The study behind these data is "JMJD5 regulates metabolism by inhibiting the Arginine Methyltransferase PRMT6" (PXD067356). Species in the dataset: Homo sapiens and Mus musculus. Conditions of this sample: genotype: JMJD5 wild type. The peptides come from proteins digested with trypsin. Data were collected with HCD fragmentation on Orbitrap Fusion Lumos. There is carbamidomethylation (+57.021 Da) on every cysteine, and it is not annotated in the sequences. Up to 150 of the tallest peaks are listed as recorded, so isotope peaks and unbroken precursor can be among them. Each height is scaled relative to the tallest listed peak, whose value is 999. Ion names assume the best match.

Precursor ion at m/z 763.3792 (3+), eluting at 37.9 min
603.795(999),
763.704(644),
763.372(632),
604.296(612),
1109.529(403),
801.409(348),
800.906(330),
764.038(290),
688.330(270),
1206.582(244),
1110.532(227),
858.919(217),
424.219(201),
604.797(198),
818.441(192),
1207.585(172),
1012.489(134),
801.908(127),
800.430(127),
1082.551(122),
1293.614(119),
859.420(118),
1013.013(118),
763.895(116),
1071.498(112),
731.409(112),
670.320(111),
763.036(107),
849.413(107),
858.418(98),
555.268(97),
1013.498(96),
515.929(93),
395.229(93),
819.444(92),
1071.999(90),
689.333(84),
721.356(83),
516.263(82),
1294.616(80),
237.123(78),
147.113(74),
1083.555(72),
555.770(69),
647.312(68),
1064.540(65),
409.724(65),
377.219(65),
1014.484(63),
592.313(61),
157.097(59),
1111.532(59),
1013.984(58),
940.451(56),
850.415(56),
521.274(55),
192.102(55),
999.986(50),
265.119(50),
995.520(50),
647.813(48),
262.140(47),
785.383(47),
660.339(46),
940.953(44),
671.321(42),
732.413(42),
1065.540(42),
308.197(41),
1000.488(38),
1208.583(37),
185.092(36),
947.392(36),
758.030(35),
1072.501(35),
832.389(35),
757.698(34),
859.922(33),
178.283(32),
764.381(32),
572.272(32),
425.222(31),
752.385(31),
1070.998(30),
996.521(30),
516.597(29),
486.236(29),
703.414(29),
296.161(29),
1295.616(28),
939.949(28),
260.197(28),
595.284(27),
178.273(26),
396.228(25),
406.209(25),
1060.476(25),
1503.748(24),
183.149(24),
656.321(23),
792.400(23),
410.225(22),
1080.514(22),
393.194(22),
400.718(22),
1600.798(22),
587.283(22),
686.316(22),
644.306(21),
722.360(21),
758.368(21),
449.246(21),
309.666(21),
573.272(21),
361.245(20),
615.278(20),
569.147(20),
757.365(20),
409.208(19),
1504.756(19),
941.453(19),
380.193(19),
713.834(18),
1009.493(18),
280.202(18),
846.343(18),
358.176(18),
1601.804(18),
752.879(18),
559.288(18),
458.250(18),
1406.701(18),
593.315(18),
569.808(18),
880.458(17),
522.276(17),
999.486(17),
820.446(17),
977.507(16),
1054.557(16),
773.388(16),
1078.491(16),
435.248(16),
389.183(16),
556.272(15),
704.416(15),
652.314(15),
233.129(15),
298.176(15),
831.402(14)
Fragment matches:
147.113  y1
260.197  y2
361.245  y3
521.274  y4
592.313  y5
721.356  y6
849.413  y7
1109.529  y9
555.268  y9^2
1206.582  y10
603.795  y10^2
1293.614  y11
647.312  y11^2
1406.701  y12
1503.748  y13
752.385  y13^2
1600.798  y14
800.906  y14^2
265.119  b2
688.330  b6
785.383  b7
995.520  b9
1082.551  b10
831.402  y7-H2O
832.389  y7-NH3
595.284  y10-NH3^2
792.400  y14-NH3^2
670.320  b6-H2O
977.507  b9-H2O
1064.540  b10-H2O
237.123  a2
660.339  a6
1054.557  a10
757.698  precursor-NH3^3
157.097  internal SP-CO
185.092  internal SP
296.161  internal TPP
298.176  internal PIS
308.197  internal PPI
358.176  internal PPY
389.183  internal PYQ
395.229  internal PPIS
424.219  internal PPTQ
486.236  internal PPYQ
615.278  internal PPYQE
686.316  internal PPYQEA
425.222  internal PPTQ isotope
522.276  y4 isotope
555.770  y9^2 isotope
556.272  y9^2 2nd isotope
593.315  y5 isotope
604.296  y10^2 isotope
604.797  y10^2 2nd isotope
647.813  y11^2 isotope
671.321  b6-H2O isotope
689.333  b6 isotope
722.360  y6 isotope
758.030  precursor-NH3^3 isotope
758.368  precursor-NH3^3 2nd isotope
801.409  y14^2 isotope
801.908  y14^2 2nd isotope
850.415  y7 isotope
996.521  b9 isotope
1065.540  b10-H2O isotope
1083.555  b10 isotope
1110.532  y9 isotope
1111.532  y9 2nd isotope
1207.585  y10 isotope
1208.583  y10 2nd isotope
1294.616  y11 isotope
1295.616  y11 2nd isotope
1504.756  y13 isotope
1601.804  y14 isotope
Candidate sequences:
1. YTPPTQPPISPPYQEACTLK (confidence 0.99)
Chemical formula: C104H158N24O32S
Error: -1.6 ppm
Matched intensity: 57%
Bonds covered: 14 of 19
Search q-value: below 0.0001
Source protein: tRNA (cytidine(32)/guanosine(34)-2'-O)-methyltransferase (FTSJ1, Q9UET6)
Protein positions: 262-281
Order taken from the database: Y1-T2, P3-Q6, P12-Y13